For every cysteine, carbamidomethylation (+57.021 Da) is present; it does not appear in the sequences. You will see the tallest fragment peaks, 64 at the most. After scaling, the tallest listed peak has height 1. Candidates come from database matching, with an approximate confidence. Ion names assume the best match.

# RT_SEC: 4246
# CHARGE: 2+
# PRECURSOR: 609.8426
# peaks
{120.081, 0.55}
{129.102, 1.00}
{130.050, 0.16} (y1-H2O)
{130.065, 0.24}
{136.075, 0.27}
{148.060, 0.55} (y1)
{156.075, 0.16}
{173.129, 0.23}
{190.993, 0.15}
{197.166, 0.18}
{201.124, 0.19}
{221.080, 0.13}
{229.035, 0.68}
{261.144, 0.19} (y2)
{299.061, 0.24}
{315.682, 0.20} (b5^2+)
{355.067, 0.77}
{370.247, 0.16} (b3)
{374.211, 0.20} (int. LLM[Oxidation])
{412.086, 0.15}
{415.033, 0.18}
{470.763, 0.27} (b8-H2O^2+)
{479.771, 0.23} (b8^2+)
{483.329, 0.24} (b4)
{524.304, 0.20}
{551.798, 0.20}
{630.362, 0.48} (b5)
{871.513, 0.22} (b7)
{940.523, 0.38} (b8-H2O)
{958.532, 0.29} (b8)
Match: KQLLM[Oxidation]LQSLE
Estimated probability: 99%
PTMs: oxidation on M5; Error: +1.4 ppm; Matched intensity: 39%; Bonds covered: 6 of 9; From protein: AP-2 complex subunit sigma (AP2S1, P53680); Position in protein: 133-142; Order not shown by the fragments: K1-L3, L6-Q7

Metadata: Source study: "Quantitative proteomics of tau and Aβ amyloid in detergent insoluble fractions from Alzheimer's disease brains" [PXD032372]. The origin of the sample is Homo sapiens. The sample: material: frontal cortex; clinical group: Alzheimer's disease. Cleavage enzyme: Lys-N. The mass spectrometer used was Orbitrap Eclipse, with HCD as the fragmentation method.